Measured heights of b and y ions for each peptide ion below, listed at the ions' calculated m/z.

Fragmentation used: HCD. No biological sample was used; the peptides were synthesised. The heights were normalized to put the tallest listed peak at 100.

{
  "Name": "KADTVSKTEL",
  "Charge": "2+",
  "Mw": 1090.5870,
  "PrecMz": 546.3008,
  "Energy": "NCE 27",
  "masses": [132.10, 200.14, 261.14, 315.17, 480.75, 515.28, 577.32, 602.31, 676.39, 730.41, 777.44, 831.46, 892.46, 963.50],
  "heights": [11.4, 13.9, 18.6, 27.3, 100.0, 36.9, 31.3, 18.9, 16.7, 62.8, 36.3, 23.8, 51.4, 47.6],
  "label": ["y1", "b2", "y2", "b3", "b9(2+)", "b5", "y5", "b6", "y6", "b7", "y7", "b8", "y8", "y9"]
}

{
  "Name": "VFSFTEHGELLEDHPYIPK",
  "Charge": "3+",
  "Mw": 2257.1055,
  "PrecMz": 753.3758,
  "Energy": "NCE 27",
  "masses": [147.11, 244.17, 247.14, 334.18, 357.25, 377.72, 435.23, 556.29, 612.83, 617.37, 705.87, 711.33, 754.42, 774.40, 821.38, 838.92, 848.39, 869.45, 869.91, 889.44, 951.44, 962.98, 998.49, 1006.49, 1007.98, 1034.46, 1080.03, 1111.58, 1147.54, 1224.66, 1389.67, 1410.73, 1504.70],
  "heights": [5.2, 68.3, 34.5, 10.8, 3.8, 5.4, 7.9, 3.2, 5.0, 22.7, 9.7, 2.2, 8.2, 25.3, 10.9, 10.2, 3.4, 6.0, 2.4, 21.8, 16.0, 14.6, 12.3, 100.0, 36.1, 5.1, 22.7, 5.7, 6.7, 2.3, 3.0, 4.2, 7.2],
  "label": ["y1", "y2", "b2", "b3", "y3", "y6(2+)", "y7(2+)", "y9(2+)", "y10(2+)", "y5", "y12(2+)", "b6", "y6", "y13(2+)", "b14(2+)", "y14(2+)", "b7", "y7", "b15(2+)", "y15(2+)", "b16(2+)", "y16(2+)", "y8", "y17(2+)", "b17(2+)", "b9", "y18(2+)", "y9", "b10", "y10", "b12", "y12", "b13"]
}

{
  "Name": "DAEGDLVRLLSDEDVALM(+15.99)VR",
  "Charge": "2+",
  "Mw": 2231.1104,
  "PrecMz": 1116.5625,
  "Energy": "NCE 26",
  "masses": [175.12, 274.19, 421.22, 605.34, 704.41, 819.44, 872.98, 948.48, 959.01, 969.50, 1023.53, 1059.05, 1063.51, 1082.58, 1284.64, 1413.69, 1528.71],
  "heights": [16.9, 4.4, 3.8, 3.6, 65.1, 11.4, 65.4, 60.8, 34.3, 3.5, 4.1, 100.0, 13.4, 4.3, 50.7, 14.7, 24.5],
  "label": ["y1", "y2", "y3", "y5", "y6", "y7", "y15(2+)", "y8", "y17(2+)", "b9", "y18(2+)", "y19(2+)", "y9", "b10", "b12", "b13", "b14"]
}

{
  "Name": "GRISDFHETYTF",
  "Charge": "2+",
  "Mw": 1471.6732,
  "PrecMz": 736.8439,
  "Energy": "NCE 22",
  "masses": [166.09, 267.13, 407.20, 430.20, 471.73, 522.25, 529.27, 603.78, 654.30, 660.29, 676.34, 797.35, 813.40, 942.44, 944.41, 1043.49, 1206.55],
  "heights": [13.0, 19.8, 6.4, 7.4, 19.5, 37.2, 21.2, 69.9, 100.0, 6.3, 6.9, 5.9, 15.3, 21.6, 15.0, 10.2, 10.1],
  "label": ["y1", "y2", "b7(2+)", "y3", "b8(2+)", "b9(2+)", "b5", "b10(2+)", "b11(2+)", "y5", "b6", "y6", "b7", "b8", "y7", "b9", "b10"]
}

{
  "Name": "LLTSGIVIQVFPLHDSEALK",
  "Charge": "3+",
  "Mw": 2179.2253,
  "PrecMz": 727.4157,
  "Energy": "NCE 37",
  "masses": [147.11, 227.18, 260.20, 328.22, 331.23, 400.20, 456.74, 460.28, 472.28, 505.27, 547.31, 578.80, 585.36, 662.34, 692.37, 748.91, 798.44, 799.39, 883.50, 912.48, 1009.53, 1156.60, 1255.67, 1383.73, 1496.81, 1595.88],
  "heights": [17.4, 66.1, 8.3, 8.8, 4.0, 8.0, 3.3, 4.9, 8.7, 16.4, 19.9, 9.3, 3.6, 25.9, 4.3, 6.5, 3.8, 36.4, 2.9, 9.7, 100.0, 58.9, 31.7, 11.4, 17.5, 8.0],
  "label": ["y1", "b2", "y2", "b3", "y3", "y7(2+)", "y8(2+)", "y4", "b5", "y9(2+)", "y5", "y10(2+)", "b6", "y6", "y12(2+)", "y13(2+)", "y14(2+)", "y7", "y16(2+)", "y8", "y9", "y10", "y11", "y12", "y13", "y14"]
}

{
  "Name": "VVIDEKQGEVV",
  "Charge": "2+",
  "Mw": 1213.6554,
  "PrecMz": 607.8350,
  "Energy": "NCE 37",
  "masses": [118.09, 199.14, 217.15, 312.23, 403.22, 427.26, 531.28, 556.30, 659.37, 684.39, 788.41, 812.45, 869.47, 903.44, 998.52, 1016.53, 1115.59],
  "heights": [17.2, 100.0, 17.9, 3.0, 0.4, 3.3, 5.1, 3.1, 9.5, 1.0, 9.6, 2.3, 1.6, 13.5, 8.1, 11.2, 0.9],
  "label": ["y1", "b2", "y2", "b3", "y4", "b4", "y5", "b5", "y6", "b6", "y7", "b7", "b8", "y8", "b9", "y9", "y10"]
}

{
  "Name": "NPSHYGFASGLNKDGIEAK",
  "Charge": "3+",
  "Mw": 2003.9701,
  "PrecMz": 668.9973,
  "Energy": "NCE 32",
  "masses": [147.11, 212.10, 218.15, 299.14, 347.19, 436.19, 437.74, 517.30, 566.30, 599.26, 601.82, 623.29, 632.33, 656.28, 675.36, 703.87, 760.42, 773.36, 785.40, 803.35, 853.93, 874.46, 894.42, 897.44, 1018.44, 1044.57, 1131.60, 1202.64, 1406.73],
  "heights": [100.0, 28.1, 94.8, 15.7, 31.0, 22.3, 39.6, 38.5, 18.8, 18.3, 15.1, 17.7, 59.2, 13.5, 16.0, 66.3, 44.7, 21.8, 80.4, 30.4, 89.6, 62.8, 23.9, 38.6, 20.6, 22.9, 41.5, 22.7, 27.7],
  "label": ["y1", "b2", "y2", "b3", "y3", "b4", "y8(2+)", "y5", "y11(2+)", "b5", "y12(2+)", "b12(2+)", "y6", "b6", "y13(2+)", "y14(2+)", "y7", "b15(2+)", "y15(2+)", "b7", "y16(2+)", "y8", "b17(2+)", "y17(2+)", "b10", "y10", "y11", "y12", "y14"]
}

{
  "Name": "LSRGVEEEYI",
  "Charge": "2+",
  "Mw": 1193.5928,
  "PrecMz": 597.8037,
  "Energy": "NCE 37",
  "masses": [132.10, 201.12, 295.17, 357.22, 513.31, 642.36, 771.40, 900.44, 1063.51, 1081.52],
  "heights": [21.9, 1.6, 18.8, 6.2, 6.5, 31.2, 48.4, 100.0, 11.0, 2.3],
  "label": ["y1", "b2", "y2", "b3", "b5", "b6", "b7", "b8", "b9", "y9"]
}